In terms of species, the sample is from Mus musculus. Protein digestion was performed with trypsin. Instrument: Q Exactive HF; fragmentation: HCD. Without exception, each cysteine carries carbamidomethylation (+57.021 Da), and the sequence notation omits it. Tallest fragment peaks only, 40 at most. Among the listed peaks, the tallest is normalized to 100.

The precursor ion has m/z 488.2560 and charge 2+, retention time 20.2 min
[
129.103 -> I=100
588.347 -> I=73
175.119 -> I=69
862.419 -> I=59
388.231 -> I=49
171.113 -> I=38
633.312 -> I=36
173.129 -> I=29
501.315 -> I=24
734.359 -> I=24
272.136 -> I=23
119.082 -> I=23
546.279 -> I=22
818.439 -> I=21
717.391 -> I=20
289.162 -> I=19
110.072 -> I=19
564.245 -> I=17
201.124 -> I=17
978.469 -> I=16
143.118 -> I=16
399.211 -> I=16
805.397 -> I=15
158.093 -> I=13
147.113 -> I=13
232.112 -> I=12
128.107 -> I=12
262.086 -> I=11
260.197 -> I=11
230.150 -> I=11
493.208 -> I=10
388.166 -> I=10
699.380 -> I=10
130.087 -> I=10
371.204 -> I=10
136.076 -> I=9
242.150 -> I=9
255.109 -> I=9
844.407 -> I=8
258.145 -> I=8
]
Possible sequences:
1) IGATSFSHR (99%)
Mods: none
Chemical formula: C42H66N14O13
Calculated mass: 974.4934 Da
Backbone bonds with an ion: 7 of 8
Protein's organism: Mus musculus
Precursor neutral mass: 974.497 Da
Residues the ladder does not order: S7-H8
Fragment assignments:
immonium H 110.072
a2 143.118
y1-NH3 158.093
b2 171.113
y1 175.119
b3 242.150
y3 399.211
y4 546.279
y5 633.312
y6 734.359
y7 805.397
y8-H2O 844.407
y8 862.419